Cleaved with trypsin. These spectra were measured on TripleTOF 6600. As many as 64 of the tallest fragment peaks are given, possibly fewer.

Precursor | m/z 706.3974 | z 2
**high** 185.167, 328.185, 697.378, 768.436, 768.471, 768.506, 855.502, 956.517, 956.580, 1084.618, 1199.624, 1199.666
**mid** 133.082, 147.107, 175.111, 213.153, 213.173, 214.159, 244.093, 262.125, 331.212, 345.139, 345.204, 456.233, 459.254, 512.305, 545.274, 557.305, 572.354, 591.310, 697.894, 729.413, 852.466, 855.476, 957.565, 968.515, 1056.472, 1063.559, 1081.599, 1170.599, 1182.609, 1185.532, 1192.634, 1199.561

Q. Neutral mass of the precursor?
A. 1410.780 Da, calculated as (m/z − 1.00728) × 2.

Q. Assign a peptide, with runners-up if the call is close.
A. LVDQTSPVQIGVR
Confidence: very strong

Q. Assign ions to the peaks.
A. 185.167 a2; 244.093 int DQ; 328.185 b3; 331.212 y3; 345.139 int DQT; 572.354 y5; 591.310 y11-H2O++; 697.894 parent-NH3++; 768.471 y7; 855.502 y8; 968.515 b9; 1063.559 b10-H2O; 1081.599 b10; 1084.618 y10; 1182.609 y11-NH3; 1199.624 y11

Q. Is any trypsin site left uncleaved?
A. No.

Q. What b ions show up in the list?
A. b3, b9 and b10.

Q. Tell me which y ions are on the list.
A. y3, y5, y7, y8, y10 and y11.